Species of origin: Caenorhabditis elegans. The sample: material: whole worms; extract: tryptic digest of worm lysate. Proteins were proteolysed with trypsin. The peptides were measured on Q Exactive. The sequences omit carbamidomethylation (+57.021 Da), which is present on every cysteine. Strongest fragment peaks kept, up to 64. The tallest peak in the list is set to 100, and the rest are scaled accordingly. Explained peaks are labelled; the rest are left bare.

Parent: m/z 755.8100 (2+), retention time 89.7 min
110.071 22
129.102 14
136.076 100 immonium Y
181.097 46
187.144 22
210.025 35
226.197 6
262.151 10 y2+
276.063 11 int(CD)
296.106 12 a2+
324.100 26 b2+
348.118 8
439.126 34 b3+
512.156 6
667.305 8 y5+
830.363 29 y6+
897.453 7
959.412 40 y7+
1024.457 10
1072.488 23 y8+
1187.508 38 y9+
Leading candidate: YCDIEYFEESR 99%
Monoisotopic mass: 1509.6082 Da | Mass error: -1.8 ppm | Explained intensity: 66% | Bond coverage: 6 of 10 | From protein: Protein disulfide isomerase crld-1 (crld-1, Q19267) | Protein positions: 189-199 | Precursor neutral mass: 1509.605 Da | Order not fixed by the main ion series: Y1-C2, F7-E9, S10-R11